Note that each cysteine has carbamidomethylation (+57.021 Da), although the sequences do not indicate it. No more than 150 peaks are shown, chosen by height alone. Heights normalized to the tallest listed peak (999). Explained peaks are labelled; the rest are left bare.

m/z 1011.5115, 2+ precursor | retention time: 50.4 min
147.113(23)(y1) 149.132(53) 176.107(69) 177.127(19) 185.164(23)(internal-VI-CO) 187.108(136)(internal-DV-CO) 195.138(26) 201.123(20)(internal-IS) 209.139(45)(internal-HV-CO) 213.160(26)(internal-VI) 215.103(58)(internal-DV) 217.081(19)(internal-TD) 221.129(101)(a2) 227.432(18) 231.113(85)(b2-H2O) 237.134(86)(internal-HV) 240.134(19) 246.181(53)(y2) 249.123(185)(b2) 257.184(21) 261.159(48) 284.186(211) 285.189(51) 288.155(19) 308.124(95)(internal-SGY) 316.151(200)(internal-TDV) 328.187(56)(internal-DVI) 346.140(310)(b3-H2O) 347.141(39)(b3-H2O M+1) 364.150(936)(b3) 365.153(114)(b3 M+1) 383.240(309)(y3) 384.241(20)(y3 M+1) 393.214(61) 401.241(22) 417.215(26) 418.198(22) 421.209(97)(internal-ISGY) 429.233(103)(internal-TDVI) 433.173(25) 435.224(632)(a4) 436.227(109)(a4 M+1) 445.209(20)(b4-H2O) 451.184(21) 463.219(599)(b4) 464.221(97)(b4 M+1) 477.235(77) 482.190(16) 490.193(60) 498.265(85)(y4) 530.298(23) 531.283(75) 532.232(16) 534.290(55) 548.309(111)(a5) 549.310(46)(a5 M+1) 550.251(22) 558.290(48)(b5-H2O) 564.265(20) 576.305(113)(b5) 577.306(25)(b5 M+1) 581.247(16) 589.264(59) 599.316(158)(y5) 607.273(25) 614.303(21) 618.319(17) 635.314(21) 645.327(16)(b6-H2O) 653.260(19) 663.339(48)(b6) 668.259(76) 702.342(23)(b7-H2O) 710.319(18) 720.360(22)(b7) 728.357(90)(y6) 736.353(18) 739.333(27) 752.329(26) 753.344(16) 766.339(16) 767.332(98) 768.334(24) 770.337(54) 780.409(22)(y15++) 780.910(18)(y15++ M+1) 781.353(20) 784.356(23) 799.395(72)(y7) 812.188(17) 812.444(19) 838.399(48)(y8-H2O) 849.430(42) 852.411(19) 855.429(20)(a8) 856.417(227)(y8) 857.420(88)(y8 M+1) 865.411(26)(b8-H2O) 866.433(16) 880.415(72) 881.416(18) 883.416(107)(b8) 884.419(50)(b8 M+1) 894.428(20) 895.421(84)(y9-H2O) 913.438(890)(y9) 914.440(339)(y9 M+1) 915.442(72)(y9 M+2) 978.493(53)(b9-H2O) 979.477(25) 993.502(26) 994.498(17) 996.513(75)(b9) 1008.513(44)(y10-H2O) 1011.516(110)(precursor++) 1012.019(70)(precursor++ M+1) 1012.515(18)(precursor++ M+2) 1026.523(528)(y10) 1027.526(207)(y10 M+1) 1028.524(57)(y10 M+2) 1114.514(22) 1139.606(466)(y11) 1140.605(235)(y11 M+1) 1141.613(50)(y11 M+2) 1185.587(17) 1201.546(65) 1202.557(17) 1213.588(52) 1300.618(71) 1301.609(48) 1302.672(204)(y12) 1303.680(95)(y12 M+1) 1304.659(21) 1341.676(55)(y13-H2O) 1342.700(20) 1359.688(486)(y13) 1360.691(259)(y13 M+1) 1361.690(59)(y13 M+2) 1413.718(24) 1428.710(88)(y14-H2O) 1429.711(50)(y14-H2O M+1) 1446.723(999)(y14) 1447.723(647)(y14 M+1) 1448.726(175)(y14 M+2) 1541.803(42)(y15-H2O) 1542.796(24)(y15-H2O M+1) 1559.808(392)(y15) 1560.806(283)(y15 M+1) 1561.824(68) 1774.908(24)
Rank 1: FTDVISGYLLGGAETDHVK
Confidence: confident, 99%
Mods: none | Chemical formula: C91H140N22O30 | Theoretical neutral mass: 2021.0106 Da | Mass error: -1.0 ppm | Intensity explained: 84% | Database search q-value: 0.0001 | Protein: DUF481 domain-containing protein (MXAN_6090, Q1CZE8) | Protein positions: 171-189

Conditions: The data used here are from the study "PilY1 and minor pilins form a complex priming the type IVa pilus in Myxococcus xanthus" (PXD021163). Taxonomy: Myxococcus xanthus DK 1622. Sample conditions: strain: DK1622 derivative. Digest: trypsin. The instrument in this experiment was Q Exactive.